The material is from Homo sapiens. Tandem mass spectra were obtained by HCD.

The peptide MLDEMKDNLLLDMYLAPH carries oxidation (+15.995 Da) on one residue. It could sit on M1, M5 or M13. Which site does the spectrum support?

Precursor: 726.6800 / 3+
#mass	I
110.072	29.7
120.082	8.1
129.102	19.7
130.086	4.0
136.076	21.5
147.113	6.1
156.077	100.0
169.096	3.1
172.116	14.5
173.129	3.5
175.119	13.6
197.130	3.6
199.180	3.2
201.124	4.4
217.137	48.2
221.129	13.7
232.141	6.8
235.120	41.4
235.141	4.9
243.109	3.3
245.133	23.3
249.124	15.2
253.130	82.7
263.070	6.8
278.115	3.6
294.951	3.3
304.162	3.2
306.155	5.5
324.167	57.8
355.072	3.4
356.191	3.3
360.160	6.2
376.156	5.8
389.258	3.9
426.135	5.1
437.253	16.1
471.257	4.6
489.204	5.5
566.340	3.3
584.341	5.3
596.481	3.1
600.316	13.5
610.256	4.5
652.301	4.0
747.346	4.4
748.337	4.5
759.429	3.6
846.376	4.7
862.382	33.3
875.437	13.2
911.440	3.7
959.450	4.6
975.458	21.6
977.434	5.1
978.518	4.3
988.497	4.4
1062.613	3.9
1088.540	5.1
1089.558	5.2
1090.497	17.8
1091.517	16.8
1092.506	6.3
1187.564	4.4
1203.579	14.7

It sits on M13: MLDEMKDNLLLDM[+15.9949]YLAPH. Fits M13, not M5: y8 at 975.458, b9 at 1090.497 and b10 at 1203.579. A fit to b2 at 245.133, y8 at 975.458 and b9 at 1090.497 is obtained with M13 and not with M1.

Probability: 99%
Labelled peaks: 156.077 y1, 253.130 y2, 324.167 y3, 437.253 y4, 600.316 y5, 747.346 y6, 862.382 y7, 975.458 y8, 1088.540 y9, 245.133 b2, 360.160 b3, 489.204 b4, 748.337 b6, 1090.497 b9, 1203.579 b10, 235.120 y2-H2O, 306.155 y3-H2O, 217.137 a2, 169.096 int. AP, 263.070 int. DM[+15.9949], 376.156 int. LDM[+15.9949], 426.135 int. DM[+15.9949]Y, 471.257 int. KDNL, 110.072 imm. H, 136.076 imm. Y